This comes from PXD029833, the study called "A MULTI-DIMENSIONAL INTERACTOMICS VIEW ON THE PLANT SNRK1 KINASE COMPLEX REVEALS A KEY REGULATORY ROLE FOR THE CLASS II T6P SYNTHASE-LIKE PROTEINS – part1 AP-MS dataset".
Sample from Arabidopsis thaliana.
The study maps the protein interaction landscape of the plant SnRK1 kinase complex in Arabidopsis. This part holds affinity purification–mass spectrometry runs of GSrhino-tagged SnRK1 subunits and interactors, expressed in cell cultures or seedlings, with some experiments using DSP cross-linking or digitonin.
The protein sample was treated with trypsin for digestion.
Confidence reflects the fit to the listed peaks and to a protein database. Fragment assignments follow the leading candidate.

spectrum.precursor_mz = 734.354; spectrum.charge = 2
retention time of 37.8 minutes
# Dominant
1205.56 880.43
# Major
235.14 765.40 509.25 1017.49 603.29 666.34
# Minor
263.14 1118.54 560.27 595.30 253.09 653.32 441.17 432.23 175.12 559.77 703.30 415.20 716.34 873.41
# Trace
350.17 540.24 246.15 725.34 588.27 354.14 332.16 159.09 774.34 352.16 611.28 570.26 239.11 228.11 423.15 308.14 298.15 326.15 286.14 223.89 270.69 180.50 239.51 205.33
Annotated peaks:
imm W: 159.09
y1: 175.12
a2: 235.14
int TH: 239.11
y2: 246.15
int HD: 253.09
b2: 263.14
int DVA: 286.14
b3-H2O: 332.16
b3: 350.17
int HDV: 352.16
int THD: 354.14
y3-NH3: 415.20
y3: 432.23
int STHD: 441.17
y8++: 509.25
y9++: 559.77
b5-H2O: 570.26
b5: 588.27
y4: 595.30
y10++: 603.29
y5: 666.34
b6: 703.30
y6: 765.40
b8: 873.41
y7: 880.43
y8: 1017.49
y9: 1118.54
y10: 1205.56
Proposed peptide: YVSTHDVAYWAR
Certainty: 99%
Molecular formula: C68H94N18O19
Matched intensity: 91%
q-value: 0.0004
Protein match: Alpha,alpha-trehalose-phosphate synthase [UDP-forming] 5 (TPS5, O23617)
Protein's organism: Arabidopsis thaliana
Neutral mass: 1466.693 Da
Order not fixed by the main ion series: Y1-V2